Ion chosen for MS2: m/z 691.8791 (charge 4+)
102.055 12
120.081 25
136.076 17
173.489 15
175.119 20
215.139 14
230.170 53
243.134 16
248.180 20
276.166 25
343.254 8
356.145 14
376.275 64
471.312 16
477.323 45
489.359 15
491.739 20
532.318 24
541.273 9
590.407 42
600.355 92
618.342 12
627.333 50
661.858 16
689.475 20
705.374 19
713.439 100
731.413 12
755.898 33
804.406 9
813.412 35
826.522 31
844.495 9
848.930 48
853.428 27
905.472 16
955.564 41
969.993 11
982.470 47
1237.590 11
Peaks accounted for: y1 +R at 175.119, y2 +T at 276.166, y7^2 at 532.318, y9^2 +GD at 618.342, y10^2 +S at 661.858, y11^2 +S at 705.374, y12^2 +T at 755.898, y13^2 +D at 813.412, y14^2 +A at 848.930, y15^2 +I at 905.472, y16^2 +E at 969.993, b3 +(tmt)-VAA at 471.312, b4 +E at 600.355, b5 +I at 713.439, b6 +L at 826.522, b7 +E at 955.564, y13-H2O^2 at 804.406, int EI-CO at 215.139, int EI at 243.134, immonium E at 102.055, tag ion at 230.170
Peptide: (tmt)-VAAEILEIADTSSGDK(tmt)TSLETR
P(correct): 0.99
Calculated mass: 2763.4908 Da; Precursor mass error: -1.3 ppm; Measured neutral mass: 2763.487 Da; Stretches of unproven order: V1-A3, G14-D15, K16-E20

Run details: The sample comes from Sus scrofa domesticus. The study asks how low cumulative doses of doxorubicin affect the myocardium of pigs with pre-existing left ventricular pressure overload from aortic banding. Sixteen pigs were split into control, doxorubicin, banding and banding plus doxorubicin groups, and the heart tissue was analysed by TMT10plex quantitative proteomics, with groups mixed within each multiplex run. The sample: strain: Large White; material: myocardial tissue. Digested with trypsin. Instrument used: Orbitrap Fusion. Fragmentation used: HCD.